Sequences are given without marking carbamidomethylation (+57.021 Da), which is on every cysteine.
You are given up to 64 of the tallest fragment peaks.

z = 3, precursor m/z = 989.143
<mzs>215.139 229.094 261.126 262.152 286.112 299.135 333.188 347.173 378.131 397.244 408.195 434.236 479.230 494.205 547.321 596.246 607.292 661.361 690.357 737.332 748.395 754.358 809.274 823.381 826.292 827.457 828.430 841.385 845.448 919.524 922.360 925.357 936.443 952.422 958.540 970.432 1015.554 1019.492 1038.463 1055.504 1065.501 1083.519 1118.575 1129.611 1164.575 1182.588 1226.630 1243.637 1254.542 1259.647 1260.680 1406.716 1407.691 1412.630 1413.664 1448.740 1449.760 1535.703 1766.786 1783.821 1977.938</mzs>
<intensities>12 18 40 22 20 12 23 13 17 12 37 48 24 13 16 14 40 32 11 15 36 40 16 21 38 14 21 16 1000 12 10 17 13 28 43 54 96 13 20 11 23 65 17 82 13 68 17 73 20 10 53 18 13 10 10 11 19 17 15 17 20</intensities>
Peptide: LM[Oxidation]FAQFSELVN[Deamidated]DFYNNGLPSNLTASR
Reliability: 85%
Close rivals: LM[Oxidation]FAQFSELVNDFYNNGLPSNLTASR isolated at M+1 (10%)
Modifications: oxidation on M2 and deamidation on N11
Formula: C132H197N33O43S
Bond coverage: 20 of 25
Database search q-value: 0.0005
Neutral mass: 2964.407 Da
Stretches of unproven order: L1-M2, N11-D12, F13-Y14, S25-R26
Assigned peaks for the first candidate:
int(LT): 215.139
int(NN): 229.094
b2: 261.126
y2: 262.152
int(NNG): 286.112
int(PSN): 299.135
y3: 333.188
int(FAQ): 347.173
int(N[Deamidated]DF): 378.131
b3: 408.195
y4: 434.236
b4: 479.230
int(M[Oxidation]FAQ): 494.205
y5: 547.321
b5: 607.292
y6: 661.361
b6-CH4SO: 690.357
b6-NH3: 737.332
y7: 748.395
b6: 754.358
b7-H2O: 823.381
b7: 841.385
y8: 845.448
b8-H2O: 952.422
y9: 958.540
b8: 970.432
y10: 1015.554
b9-H2O: 1065.501
b9: 1083.519
b10-H2O: 1164.575
b10: 1182.588
y12: 1243.637
b12: 1412.630
y16-NH3: 1766.786
y16: 1783.821

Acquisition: Species of origin: Arabidopsis thaliana. Experimental condition: strain: Col-0; material: root; treatment: biotin 150 µM, 1 h; extract: streptavidin pull-down of biotinylated proteins. Proteins were proteolysed with trypsin. For these measurements the instrument was Q Exactive HF. Where isotope peaks gave a fragment's charge, it was converted to its singly charged m/z.